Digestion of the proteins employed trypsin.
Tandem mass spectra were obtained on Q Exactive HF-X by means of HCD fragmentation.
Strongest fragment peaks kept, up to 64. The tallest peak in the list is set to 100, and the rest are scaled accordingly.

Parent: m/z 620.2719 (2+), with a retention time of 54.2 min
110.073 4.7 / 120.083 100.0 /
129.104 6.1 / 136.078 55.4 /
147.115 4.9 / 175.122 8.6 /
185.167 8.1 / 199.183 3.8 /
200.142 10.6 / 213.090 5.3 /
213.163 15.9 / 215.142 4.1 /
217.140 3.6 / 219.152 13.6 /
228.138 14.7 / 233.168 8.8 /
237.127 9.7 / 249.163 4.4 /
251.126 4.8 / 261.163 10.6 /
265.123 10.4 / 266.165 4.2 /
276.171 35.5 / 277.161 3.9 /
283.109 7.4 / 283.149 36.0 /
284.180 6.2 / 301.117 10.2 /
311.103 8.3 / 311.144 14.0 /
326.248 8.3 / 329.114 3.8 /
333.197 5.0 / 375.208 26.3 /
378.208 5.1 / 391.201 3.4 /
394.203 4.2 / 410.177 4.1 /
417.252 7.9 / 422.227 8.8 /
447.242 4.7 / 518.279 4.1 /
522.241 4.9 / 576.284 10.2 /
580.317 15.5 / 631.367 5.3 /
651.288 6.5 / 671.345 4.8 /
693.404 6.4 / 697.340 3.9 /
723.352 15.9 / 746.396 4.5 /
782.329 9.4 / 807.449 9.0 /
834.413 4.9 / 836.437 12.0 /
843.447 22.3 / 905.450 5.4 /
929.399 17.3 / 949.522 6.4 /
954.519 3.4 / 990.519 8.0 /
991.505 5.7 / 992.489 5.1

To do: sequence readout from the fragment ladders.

From precursor m/z 620.2719 and charge 2+, the neutral mass comes to 1238.529 Da.

y series, C-terminal residue first, counted from water plus a proton (19.018):
y1 175.122: +156.104 = R
y2 276.171: +101.049 = T
y3 391.201: +115.030 = a gap consistent with D
y4 522.241: +131.040 = M
y5 651.288: +129.047 = E
y6 782.329: +131.041 = M
y7 929.399: +147.070 = F
What remains between the final y ion and the whole peptide (MH+)? 310.14 = a gap (could be F + Y, in either order)

Together the steps give [gap 310.14]FMEM[gap 115.030]TR, with each open stretch written as its mass.

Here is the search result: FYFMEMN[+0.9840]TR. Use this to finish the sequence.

FY weighs 310.132, for the gap of 310.14.
N[+0.9840] weighs 115.027, for the gap of 115.030.
Whole peptide: calculated 1238.510 Da, measured 1238.529.

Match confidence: 99%
Peak assignments: imm F = 120.083, imm Y = 136.078, y1+ = 175.122, y2+ = 276.171, a2+ = 283.149, b2+ = 311.144, y3+ = 391.201, y4+ = 522.241, y5+ = 651.288, y6+ = 782.329, y7+ = 929.399